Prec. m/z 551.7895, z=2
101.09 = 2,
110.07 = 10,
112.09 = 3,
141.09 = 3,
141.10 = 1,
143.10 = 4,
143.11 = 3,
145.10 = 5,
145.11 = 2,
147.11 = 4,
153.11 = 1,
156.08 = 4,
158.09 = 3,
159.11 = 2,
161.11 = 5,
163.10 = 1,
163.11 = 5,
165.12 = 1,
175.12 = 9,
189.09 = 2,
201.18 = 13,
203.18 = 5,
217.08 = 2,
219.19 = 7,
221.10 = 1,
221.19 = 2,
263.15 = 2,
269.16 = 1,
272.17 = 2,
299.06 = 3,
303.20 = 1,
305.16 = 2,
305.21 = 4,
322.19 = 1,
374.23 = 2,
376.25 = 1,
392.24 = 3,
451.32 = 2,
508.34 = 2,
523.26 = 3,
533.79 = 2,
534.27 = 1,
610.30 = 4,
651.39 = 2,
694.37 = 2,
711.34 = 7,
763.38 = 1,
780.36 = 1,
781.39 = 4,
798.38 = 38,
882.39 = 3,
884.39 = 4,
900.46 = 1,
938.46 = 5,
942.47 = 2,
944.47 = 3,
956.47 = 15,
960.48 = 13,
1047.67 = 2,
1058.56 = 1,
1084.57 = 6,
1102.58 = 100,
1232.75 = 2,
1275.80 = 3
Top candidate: [iTRAQ8plex]-STSGGSFR - 90%
Molecular formula: C39[13C]7H75N14[15N]O16
Precursor error: -7.0 ppm
Intensity explained: 42%
Bonds covered: 6 of 7
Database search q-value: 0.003
Source protein: Keratin, type II cytoskeletal 5 (KRT5, P13647)
Residues: 77-84
Protein's organism: Homo sapiens
Precursor neutral mass: 1101.564 Da
Termini: one end was not made by the enzyme
Order not shown by the fragments: none
Peak labels: {"imm R-NH3": 112.09, "y1-NH3+": 158.09, "y1+": 175.12, "y2-NH3+": 305.16, "whole tag": 305.21, "y2+": 322.19, "b1+": 392.24, "y5+": 523.26, "y6+": 610.30, "b5+": 694.37, "y7+": 711.34, "b6-H2O+": 763.38, "b6+": 781.39, "prec+": 1102.58}

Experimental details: The analysed material came from Homo sapiens. The sample: material: wound scraping; clinical group: neuropathic diabetic foot ulcer. Proteins were digested with trypsin. Acquired on Q Exactive. Processing: isotope clusters collapsed and converted to charge 1; other peaks left as measured.